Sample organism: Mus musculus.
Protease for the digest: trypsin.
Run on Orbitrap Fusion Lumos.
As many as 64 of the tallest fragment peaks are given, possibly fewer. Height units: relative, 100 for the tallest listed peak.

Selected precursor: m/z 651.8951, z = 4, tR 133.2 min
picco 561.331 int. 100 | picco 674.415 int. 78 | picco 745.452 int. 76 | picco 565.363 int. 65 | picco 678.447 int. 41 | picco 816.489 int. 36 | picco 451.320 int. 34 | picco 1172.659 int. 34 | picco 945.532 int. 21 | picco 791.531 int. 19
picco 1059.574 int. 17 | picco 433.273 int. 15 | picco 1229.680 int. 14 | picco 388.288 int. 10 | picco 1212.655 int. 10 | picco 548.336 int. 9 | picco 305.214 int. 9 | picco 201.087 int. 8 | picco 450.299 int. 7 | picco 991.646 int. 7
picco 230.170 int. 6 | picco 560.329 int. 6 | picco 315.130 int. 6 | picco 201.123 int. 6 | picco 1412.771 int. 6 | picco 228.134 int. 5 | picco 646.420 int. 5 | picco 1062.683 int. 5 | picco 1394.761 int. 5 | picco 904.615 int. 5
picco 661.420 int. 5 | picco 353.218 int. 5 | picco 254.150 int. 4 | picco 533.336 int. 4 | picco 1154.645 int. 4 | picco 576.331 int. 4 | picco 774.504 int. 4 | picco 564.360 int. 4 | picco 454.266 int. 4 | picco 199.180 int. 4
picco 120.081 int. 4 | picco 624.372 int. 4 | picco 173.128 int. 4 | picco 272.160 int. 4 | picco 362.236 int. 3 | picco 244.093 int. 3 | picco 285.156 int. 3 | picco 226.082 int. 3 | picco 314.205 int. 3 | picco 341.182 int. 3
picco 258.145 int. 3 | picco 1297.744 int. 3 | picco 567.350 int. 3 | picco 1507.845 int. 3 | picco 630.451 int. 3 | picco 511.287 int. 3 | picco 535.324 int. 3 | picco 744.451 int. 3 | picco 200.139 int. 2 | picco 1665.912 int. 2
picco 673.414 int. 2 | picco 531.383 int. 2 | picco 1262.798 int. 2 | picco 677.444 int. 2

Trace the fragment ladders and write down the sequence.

The precursor is at m/z 651.8951, its charge is 4+, and its neutral mass is 2603.551 Da.

Stepping through the y ions from the C-terminus, beginning from water plus a proton (19.018):
y1 451.320: +432.302 = K(+304.21)
y2 565.363: +114.043 = N
y3 678.447: +113.084 = L/I
y4 791.531: +113.084 = L/I
y5 904.615: +113.084 = L/I
y6 991.646: +87.031 = S
y7 1062.683: +71.037 = A
y9 1262.798: +200.115 = possibly L/I + S, or T + V (order not shown)
Step from the last y ion to MH+: 1341.76 = an unread stretch

b series, read from the N-terminus, starting from a proton (1.007):
b1 362.236: +361.229 = G with the terminal +304.21
b2 433.273: +71.037 = A
b3 561.331: +128.058 = Q
b4 674.415: +113.084 = L/I
b5 745.452: +71.037 = A
b6 816.489: +71.037 = A
b7 945.532: +129.043 = E
b8 1059.574: +114.042 = N
b9 1172.659: +113.085 = L/I
b10 1229.680: +57.021 = G

b 1229.680 plus y 1262.798 differs from the neutral mass plus two protons by 113.09 = L/I

These steps get as far as (tmtpro)-GAQLAAENLGL[200.115]ASLLLNK(tmtpro), leaving the gaps open. L stands for leucine or isoleucine, which have the same mass.

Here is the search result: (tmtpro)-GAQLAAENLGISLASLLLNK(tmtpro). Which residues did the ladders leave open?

- SL: calculated 200.116, observed 200.115
Peptide mass: 2603.551 Da (calculated).

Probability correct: 0.99
Identified fragments: internal IS-CO at 173.128, internal NL-CO at 200.139, internal AE at 201.087, internal IS at 201.123, internal EN-H2O at 226.082, internal NL at 228.134, internal EN at 244.093, internal SLA-H2O at 254.150, internal GIS at 258.145, internal SLA at 272.160, internal NLG at 285.156, cleaved tag at 305.214, internal ISL at 314.205, internal AEN at 315.130, b1 at 362.236, b2 at 433.273, y1 at 451.320, a3 at 533.336, y2-NH3 at 548.336, b3 at 561.331, y2 at 565.363, a4 at 646.420, y3-NH3 at 661.420, b4 at 674.415, y3 at 678.447, b5 at 745.452, y4-NH3 at 774.504, y4 at 791.531, b6 at 816.489, y5 at 904.615, b7 at 945.532, y6 at 991.646, b8 at 1059.574, y7 at 1062.683, b9-H2O at 1154.645, b9 at 1172.659, b10-NH3 at 1212.655, b10 at 1229.680, y9 at 1262.798, b12-NH3 at 1412.771